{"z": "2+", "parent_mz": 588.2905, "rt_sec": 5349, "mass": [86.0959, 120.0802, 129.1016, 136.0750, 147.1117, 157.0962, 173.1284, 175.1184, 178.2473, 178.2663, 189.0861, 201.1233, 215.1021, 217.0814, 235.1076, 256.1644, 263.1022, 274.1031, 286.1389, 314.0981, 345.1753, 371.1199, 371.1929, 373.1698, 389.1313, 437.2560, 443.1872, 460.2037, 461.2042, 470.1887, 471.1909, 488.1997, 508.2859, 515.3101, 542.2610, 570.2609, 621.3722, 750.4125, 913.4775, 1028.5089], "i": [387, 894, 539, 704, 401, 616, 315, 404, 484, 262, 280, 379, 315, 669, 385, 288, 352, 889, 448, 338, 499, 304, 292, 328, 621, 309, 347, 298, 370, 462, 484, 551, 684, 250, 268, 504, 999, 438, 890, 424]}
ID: FDYELAVYR
How sure: 99%
Next best: -
Formula: C56H78N12O16 | Theoretical neutral mass: 1174.5659 Da | Backbone bonds with an ion: 7 of 8 | Neutral mass: 1174.566 Da | Residues whose order the peaks leave open: V7-Y8
Labelled peaks: immonium L/I at 86.0959 | immonium F at 120.0802 | immonium Y at 136.0750 | y1 at 175.1184 | a2 at 235.1076 | b2 at 263.1022 | y3 at 437.2560 | y4 at 508.2859 | y5 at 621.3722 | y6 at 750.4125 | y7 at 913.4775 | y8 at 1028.5089

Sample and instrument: Sample conditions: organism: Saccharomyces cerevisiae. Protease used: trypsin. Fragmented using HCD.